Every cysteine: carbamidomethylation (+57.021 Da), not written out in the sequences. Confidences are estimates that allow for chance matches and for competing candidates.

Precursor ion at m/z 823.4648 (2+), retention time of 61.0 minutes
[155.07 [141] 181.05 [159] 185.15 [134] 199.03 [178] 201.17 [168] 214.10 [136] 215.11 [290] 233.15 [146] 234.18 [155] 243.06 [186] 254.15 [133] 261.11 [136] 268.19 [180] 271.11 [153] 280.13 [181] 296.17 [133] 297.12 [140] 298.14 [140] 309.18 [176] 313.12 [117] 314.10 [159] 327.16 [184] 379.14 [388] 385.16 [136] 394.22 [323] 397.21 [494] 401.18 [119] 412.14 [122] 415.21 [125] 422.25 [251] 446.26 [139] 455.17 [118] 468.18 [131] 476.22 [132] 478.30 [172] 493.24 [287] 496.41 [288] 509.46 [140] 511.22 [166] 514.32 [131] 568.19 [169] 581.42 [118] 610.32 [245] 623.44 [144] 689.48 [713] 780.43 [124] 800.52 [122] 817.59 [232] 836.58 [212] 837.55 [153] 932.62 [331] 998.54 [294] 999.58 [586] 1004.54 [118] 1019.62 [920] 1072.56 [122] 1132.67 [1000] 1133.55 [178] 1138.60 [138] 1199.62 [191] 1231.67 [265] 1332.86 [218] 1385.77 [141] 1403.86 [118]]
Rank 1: ELATVLSDQPGLLGPK[Label:13C(6)15N(2)] [99%]
Chemical formula: C67[13C]6H124N16[15N]2O24; Bond coverage: 11 of 15; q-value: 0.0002; Protein's organism: Homo sapiens; Order not shown by the fragments: E1-L2, P10-L12, G14-P15
Labelled peaks: 155.07 is y(1); 309.18 is y(3); 422.25 is y(4); 689.48 is y(7); 817.59 is y(8); 932.62 is y(9); 1019.62 is y(10); 1132.67 is y(11); 1231.67 is y(12); 1332.86 is y(13); 1403.86 is y(14); 243.06 is b(2); 314.10 is b(3); 415.21 is b(4); 514.32 is b(5); 234.18 is y(2)-H2O; 800.52 is y(8)-NH3; 1385.77 is y(14)-H2O; 296.17 is b(3)-H2O; 397.21 is b(4)-H2O; 496.41 is b(5)-H2O; 215.11 is a(2); 1133.55 is y(11) iso1

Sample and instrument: The biological source of the sample is Homo sapiens. Experimental condition: strain: HEK293 Flp-In T-REx; material: whole cell lysate; medium: SILAC DMEM high glucose with 10% dialyzed FBS; time: 72 h after siRNA transfection; silac mix: TRABD siRNA versus non-targeting siRNA. Digest: trypsin. Instrument: Orbitrap Ascend (fragmentation by HCD). Fragments were measured at unit resolution, so match them within 0.5 m/z.